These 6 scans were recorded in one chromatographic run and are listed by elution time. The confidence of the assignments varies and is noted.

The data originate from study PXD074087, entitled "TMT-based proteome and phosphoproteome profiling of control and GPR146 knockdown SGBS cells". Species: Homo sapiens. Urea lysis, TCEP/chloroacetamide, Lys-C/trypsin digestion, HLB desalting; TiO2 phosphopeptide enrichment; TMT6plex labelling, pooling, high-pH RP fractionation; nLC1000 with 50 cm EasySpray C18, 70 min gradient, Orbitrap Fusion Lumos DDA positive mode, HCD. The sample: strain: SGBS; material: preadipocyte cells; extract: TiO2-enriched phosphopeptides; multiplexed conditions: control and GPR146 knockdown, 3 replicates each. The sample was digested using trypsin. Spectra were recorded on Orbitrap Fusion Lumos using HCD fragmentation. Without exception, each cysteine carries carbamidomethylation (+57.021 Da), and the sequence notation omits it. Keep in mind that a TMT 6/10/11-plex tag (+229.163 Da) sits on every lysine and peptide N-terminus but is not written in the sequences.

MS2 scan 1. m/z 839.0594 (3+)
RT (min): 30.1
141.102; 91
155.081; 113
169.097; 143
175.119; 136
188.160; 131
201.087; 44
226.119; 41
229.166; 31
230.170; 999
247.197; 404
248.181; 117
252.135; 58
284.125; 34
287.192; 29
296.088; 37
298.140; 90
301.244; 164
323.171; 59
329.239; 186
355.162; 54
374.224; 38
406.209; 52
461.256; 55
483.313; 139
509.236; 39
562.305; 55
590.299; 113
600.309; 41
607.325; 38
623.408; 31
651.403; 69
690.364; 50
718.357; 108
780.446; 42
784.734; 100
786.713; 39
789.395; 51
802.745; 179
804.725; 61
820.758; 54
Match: VPGPAEGPAEPAAEAS(ph)DEAERR
Confidence: 0.60
Peak assignments: 175.119: y(1), 230.170: whole tag, 301.244: a(1), 329.239: b(1), 483.313: b(3), 623.408: a(5), 651.403: b(5), 780.446: b(6)

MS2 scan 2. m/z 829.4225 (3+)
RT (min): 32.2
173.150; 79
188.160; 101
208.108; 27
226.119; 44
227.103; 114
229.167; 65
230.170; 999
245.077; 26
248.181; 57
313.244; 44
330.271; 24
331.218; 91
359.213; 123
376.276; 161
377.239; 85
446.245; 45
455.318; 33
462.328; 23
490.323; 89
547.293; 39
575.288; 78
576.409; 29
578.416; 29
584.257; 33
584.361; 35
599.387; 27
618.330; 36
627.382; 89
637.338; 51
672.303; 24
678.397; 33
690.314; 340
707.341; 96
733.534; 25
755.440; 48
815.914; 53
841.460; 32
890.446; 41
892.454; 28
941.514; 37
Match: FIHQQPQSSS(ph)PVYGSSAK
Confidence: 0.60
Other contenders: FIHQQPQSS(ph)SPVYGSSAK, 0.15; FIHQQPQS(ph)SSPVYGSSAK, 0.10
Localization is not certain.
Peak assignments for the first candidate: 230.170: whole tag, 376.276: y(1), 377.239: b(1), 462.328: a(2), 490.323: b(2), 599.387: a(3), 627.382: b(3), 678.397: y(5), 755.440: b(4), 841.460: y(6)

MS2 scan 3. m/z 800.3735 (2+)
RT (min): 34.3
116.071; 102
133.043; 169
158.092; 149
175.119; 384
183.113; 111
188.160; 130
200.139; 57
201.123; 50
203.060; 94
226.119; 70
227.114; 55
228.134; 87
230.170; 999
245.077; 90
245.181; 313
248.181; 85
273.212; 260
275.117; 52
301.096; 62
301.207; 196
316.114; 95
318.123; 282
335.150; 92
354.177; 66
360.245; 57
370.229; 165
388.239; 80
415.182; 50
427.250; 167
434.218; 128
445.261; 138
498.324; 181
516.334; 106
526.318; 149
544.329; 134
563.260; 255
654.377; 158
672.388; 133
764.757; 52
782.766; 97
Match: AS(ph)GVQVADEVCR
Confidence: 0.99
Error: -0.1 ppm
Matched intensity: 61%
Peak assignments: 133.043: imm. C(cam), 158.092: y(1)-NH3, 175.119: y(1), 230.170: whole tag, 273.212: a(1), 301.207: b(1), 316.114: internal ADE, 318.123: y(2)-NH3, 335.150: y(2), 370.229: b(2)-H3PO4, 415.182: internal VADE, 427.250: b(3)-H3PO4, 434.218: y(3), 526.318: b(4)-H3PO4, 563.260: y(4), 654.377: b(5)-H3PO4

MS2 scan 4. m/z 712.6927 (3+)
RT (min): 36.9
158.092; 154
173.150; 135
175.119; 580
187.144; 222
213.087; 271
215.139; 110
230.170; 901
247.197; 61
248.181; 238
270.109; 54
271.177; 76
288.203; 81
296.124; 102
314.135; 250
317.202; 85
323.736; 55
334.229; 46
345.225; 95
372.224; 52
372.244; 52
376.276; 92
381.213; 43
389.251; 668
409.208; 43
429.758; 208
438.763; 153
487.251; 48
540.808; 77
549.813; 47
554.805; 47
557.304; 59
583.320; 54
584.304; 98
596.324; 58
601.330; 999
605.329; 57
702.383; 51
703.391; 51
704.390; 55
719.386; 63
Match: SKS(ph)DSYTLDPDTLR
Confidence: 0.80
Other contenders: SKSDS(ph)YTLDPDTLR, 0.10; S(ph)KSDSYTLDPDTLR, 0.05
Localization is not certain.
Peak assignments for the first candidate: 158.092: y(1)-NH3, 175.119: y(1), 187.144: internal TL-CO, 213.087: internal DP, 215.139: internal TL, 230.170: whole tag, 271.177: y(2)-NH3, 288.203: y(2), 296.124: internal PDT-H2O, 314.135: internal PDT, 317.202: b(1), 372.224: y(3)-NH3, 372.244: b(3)-H3PO4++, 389.251: y(3), 429.758: b(4)-H3PO4++, 487.251: y(4)-NH3, 554.805: b(6)-H3PO4++, 583.320: y(5)-H2O, 584.304: y(5)-NH3, 601.330: y(5), 605.329: b(7)-H3PO4++, 719.386: b(9)-H3PO4++

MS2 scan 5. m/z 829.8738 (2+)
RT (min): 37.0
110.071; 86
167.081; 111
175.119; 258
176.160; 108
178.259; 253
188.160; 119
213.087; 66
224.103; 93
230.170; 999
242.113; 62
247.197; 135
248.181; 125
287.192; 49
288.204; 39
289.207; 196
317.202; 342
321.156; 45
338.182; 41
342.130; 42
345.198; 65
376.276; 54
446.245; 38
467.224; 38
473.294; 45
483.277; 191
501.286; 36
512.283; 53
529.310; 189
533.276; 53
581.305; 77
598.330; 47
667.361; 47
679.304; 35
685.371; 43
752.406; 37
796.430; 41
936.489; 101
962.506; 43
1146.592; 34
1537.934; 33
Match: SPSPS(ph)PTS(ph)PGSLR
Confidence: 0.45
Other contenders: SPS(ph)PSPTS(ph)PGSLR, 0.40; SPSPS(ph)PT(ph)SPGSLR, 0.05
Localization is not certain.
Peak assignments for the first candidate: 175.119: y(1), 224.103: internal PGS-H2O, 230.170: whole tag, 242.113: internal PGS, 288.204: y(2), 289.207: a(1), 317.202: b(1), 473.294: a(3), 483.277: b(3)-H2O, 501.286: b(3), 512.283: y(5)-NH3, 529.310: y(5), 667.361: b(5)-H3PO4, 796.430: y(8)-H3PO4

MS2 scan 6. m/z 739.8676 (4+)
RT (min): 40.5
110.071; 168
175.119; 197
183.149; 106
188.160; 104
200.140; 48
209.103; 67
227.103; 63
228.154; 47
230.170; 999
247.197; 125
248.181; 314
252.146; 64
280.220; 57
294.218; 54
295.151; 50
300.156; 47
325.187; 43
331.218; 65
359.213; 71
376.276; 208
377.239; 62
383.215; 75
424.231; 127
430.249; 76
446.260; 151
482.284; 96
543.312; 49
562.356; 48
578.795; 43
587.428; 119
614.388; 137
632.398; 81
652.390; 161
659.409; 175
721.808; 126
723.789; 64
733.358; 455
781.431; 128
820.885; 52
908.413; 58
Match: EATSDPSRT(ph)PEEEPLNLEGLVAHR
Confidence: 0.65
Other contenders: EATSDPS(ph)RTPEEEPLNLEGLVAHR, 0.20
Localization is not certain.
Peak assignments for the first candidate: 110.071: imm. H, 175.119: y(1), 230.170: whole tag, 295.151: y(2)-NH3, 300.156: internal LEG, 325.187: internal PLN, 331.218: a(1), 359.213: b(1), 383.215: y(3), 430.249: b(2), 482.284: y(4), 578.795: b(9)-H3PO4++, 652.390: y(6), 733.358: b(5), 781.431: y(7), 820.885: b(13)-H3PO4++